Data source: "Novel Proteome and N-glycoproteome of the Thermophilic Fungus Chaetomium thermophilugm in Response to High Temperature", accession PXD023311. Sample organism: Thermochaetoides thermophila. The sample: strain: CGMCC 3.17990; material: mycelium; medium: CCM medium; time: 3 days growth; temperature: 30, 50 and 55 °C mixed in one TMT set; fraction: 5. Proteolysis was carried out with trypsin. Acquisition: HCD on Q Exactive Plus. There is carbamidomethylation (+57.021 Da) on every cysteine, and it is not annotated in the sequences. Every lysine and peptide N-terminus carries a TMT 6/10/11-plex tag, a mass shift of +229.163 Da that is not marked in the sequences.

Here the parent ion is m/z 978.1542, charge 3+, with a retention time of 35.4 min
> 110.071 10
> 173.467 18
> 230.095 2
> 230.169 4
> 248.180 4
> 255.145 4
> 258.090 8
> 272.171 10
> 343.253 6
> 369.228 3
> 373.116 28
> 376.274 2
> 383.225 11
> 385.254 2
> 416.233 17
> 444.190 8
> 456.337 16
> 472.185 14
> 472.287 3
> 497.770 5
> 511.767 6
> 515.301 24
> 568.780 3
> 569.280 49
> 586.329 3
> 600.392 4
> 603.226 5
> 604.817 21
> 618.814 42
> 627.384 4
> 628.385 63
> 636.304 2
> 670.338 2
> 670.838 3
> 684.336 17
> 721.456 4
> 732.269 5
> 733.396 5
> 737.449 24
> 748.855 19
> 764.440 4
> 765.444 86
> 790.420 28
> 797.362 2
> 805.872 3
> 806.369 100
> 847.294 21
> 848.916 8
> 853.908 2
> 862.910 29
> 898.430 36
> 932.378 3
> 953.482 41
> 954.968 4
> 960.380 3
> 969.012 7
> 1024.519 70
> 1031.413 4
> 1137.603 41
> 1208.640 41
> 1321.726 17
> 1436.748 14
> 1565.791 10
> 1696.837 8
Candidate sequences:
- ADVLHPCDVMEDLAIAYGFNSLPR (99%)
Theoretical neutral mass: 2931.4462 Da
Precursor error: -1.8 ppm
Share of listed intensity explained: 88%
Backbone bonds with an ion: 20 of 23
From protein: phenylalanine--tRNA ligase (CTHT_0024970, G0S5P2)
Location: 348-371
Organism: Chaetomium thermophilum
Order not fixed by the main ion series: A1-D2, P6-C7, P23-R24
What each peak is: 110.071 [immonium H], 230.095 [internal-PC-CO], 230.169 [intact tag], 255.145 [y2-NH3+], 258.090 [internal-PC], 272.171 [y2+], 373.116 [internal-PCD], 383.225 [b5++], 385.254 [y3+], 416.233 [b2+], 472.185 [internal-PCDV], 472.287 [y4+], 511.767 [b7++], 515.301 [b3+], 569.280 [b8++], 586.329 [y5+], 600.392 [a4+], 603.226 [internal-PCDVM], 604.817 [y11++], 618.814 [b9++], 628.385 [b4+], 684.336 [b10++], 732.269 [internal-PCDVME], 733.396 [y6+], 737.449 [a5+], 748.855 [b11++], 765.444 [b5+], 790.420 [y7+], 797.362 [b12-H2O++], 806.369 [b12++], 848.916 [y15++], 853.908 [b13-H2O++], 862.910 [b13++], 898.430 [b14++], 953.482 [y8+], 954.968 [b15++], 1024.519 [y9+], 1137.603 [y10+], 1208.640 [y11+], 1321.726 [y12+], 1436.748 [y13+], 1565.791 [y14+], 1696.837 [y15+]